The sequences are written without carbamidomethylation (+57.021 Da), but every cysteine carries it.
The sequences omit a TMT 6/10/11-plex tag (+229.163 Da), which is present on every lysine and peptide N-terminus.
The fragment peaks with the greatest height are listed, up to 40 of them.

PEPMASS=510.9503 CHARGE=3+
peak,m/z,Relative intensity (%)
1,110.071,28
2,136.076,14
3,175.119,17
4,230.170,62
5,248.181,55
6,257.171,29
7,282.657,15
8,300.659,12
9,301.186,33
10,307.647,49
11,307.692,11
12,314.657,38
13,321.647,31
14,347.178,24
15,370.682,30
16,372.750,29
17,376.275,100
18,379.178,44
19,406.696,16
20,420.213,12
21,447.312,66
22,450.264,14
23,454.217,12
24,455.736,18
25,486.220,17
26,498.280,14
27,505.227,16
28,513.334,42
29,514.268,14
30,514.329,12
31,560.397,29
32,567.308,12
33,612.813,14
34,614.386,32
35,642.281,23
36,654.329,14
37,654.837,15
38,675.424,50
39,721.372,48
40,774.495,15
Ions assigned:
ion	m/z
y1	376.275
y2	447.312
y3	560.397
y4	675.424
y5	774.495
b2	514.268
b3²⁺	314.657
b4²⁺	379.178
b6²⁺	486.220
b2-CH4SO	450.264
imm. H	110.071
intact tag	230.170
Matches:
* M(+15.99)HNEVDIAK: almost certain, 99%
PTMs: oxidation on M1 | Mass error: +0.9 ppm | Share of listed intensity explained: 42% | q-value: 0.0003 | Order taken from the database: M1-H2

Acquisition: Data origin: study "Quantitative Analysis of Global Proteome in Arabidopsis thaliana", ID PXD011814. This sample is of Arabidopsis thaliana origin. Protease for the digest: trypsin. Data were collected with HCD fragmentation on Q Exactive.